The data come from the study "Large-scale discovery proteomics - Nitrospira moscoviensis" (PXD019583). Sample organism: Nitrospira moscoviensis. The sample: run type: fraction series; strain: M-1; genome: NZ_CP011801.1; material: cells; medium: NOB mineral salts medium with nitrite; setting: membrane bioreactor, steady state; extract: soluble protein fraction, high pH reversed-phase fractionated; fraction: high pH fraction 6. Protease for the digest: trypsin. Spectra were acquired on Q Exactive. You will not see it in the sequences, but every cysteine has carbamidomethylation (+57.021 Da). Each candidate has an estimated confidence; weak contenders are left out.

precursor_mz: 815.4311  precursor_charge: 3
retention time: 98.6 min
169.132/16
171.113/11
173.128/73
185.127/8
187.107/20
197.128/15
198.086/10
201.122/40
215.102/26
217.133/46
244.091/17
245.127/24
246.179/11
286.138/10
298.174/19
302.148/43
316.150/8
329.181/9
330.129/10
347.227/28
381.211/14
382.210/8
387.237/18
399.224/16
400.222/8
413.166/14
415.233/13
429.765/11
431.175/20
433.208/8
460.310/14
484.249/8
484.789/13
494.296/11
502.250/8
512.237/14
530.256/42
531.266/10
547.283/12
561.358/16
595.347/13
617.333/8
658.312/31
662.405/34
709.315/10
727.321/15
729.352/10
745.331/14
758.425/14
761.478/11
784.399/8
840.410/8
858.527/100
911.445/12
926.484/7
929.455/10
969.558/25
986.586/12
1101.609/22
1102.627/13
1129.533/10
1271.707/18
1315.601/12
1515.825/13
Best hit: TVDDVGSALAPFGLDQPVTTITVK
Match probability: 99%
Modifications: none
Chemical formula: C109H178N26O37
Theoretical neutral mass: 2443.2846 Da
Error: -5.4 ppm
Bonds covered: 15 of 23
Observed mass: 2443.271 Da
Peak assignments: int(PV-CO) (169.132), int(GL) (171.113), a2 (173.128), int(AL) (185.127), int(VD-CO) (187.107), int(PV) (197.128), b2 (201.122), int(VD) (215.102), int(PF-CO) (217.133), int(DQ) (244.091), int(PF) (245.127), y2 (246.179), int(GLD) (286.138), int(PVT) (298.174), int(PFG) (302.148), b3 (316.150), int(GSAL) (329.181), int(VDD) (330.129), y3 (347.227), int(PVTT) (399.224), b4-H2O (413.166), int(PFGL) (415.233), y8^2 (429.765), b4 (431.175), int(FGLD) (433.208), y4 (460.310), y9-H2O^2 (484.789), b5-H2O (512.237), int(PFGLD) (530.256), y5 (561.358), int(PFGLDQ) (658.312), y6 (662.405), b8-H2O (727.321), b8 (745.331), y14^2 (758.425), y7 (761.478), b9-H2O (840.410), y8 (858.527), b10-H2O (911.445), b10 (929.455), y9-NH3 (969.558), y9 (986.586), y10 (1101.609), y12 (1271.707), y14 (1515.825)